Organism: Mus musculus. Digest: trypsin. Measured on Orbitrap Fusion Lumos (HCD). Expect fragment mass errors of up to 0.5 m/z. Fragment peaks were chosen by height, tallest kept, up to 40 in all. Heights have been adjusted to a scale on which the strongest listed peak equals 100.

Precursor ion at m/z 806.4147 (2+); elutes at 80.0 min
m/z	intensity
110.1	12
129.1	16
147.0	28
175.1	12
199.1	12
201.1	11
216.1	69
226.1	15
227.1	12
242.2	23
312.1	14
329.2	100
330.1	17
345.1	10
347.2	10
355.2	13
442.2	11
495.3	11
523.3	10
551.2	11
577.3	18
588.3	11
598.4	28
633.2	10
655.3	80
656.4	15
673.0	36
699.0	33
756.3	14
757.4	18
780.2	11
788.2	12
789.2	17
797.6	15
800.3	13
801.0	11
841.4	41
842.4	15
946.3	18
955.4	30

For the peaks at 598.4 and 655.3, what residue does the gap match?
Spacing 56.9 -> glycine (G), residue mass 57.0.

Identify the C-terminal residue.
R = arginine.

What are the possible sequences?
{"SQLISQNWGPATGPR": "98%"}

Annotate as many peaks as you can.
{"175.1": "y1", "199.1": "b2-NH3", "216.1": "b2", "312.1": "b3-NH3", "329.2": "y3 or b3", "442.2": "b4", "598.4": "y6", "655.3": "y7", "656.4": "y7 isotope", "699.0": "y13^2+", "797.6": "p-H2O^2+", "841.4": "y8", "842.4": "y8 isotope", "955.4": "y9"}

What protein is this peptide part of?
Gamma-tubulin complex component 6 (Tubgcp6, G5E8P0), residues 1699 to 1713.

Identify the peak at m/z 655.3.
The ion y7 accounts for m/z 655.3: the last 7 residues (GPATGPR), charge 1+.

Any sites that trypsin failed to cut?
Zero.